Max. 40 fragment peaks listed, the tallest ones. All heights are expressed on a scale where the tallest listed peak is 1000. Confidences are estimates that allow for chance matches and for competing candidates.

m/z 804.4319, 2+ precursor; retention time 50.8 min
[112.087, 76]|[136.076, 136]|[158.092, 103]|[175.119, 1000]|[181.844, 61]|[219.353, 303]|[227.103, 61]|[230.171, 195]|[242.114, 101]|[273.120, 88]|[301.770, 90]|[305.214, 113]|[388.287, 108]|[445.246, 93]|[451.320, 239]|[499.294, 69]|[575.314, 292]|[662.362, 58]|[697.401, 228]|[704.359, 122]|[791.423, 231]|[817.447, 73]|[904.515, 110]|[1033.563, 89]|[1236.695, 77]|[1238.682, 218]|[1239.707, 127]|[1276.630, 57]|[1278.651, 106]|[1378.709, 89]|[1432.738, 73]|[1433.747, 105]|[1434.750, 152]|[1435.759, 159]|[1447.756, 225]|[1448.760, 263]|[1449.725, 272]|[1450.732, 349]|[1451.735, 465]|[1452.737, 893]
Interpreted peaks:
- 175.119: y1 +R
- 575.314: y5
- 704.359: y6 +E
- 817.447: y7 +L
- 697.401: y10++ +SGK[+304.2071]
- 791.423: b5
- 904.515: b6 +L
- 1033.563: b7 +E
- 1433.747: b11
- 158.092: y1-NH3
- 273.120: y2-NH3
- 112.087: immonium R-NH3
- 305.214: cleaved tag
- 1434.750: b11 isotope
- 1435.759: b11 2nd isotope
Peptide: [+42.0106]-GDSGK[+304.2071]LEATIDR (90%)
Modifications: acetylation on the N-terminus and a TMTpro tag on K5 | Backbone bonds with an ion: 5 of 11 | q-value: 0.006

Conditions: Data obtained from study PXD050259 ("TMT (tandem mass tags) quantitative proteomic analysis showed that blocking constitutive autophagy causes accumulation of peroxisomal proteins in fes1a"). This one is from Arabidopsis thaliana. Sample conditions: material: seedlings; medium: MS solid medium. Protease for the digest: trypsin. Spectra were recorded on Q Exactive HF using HCD fragmentation.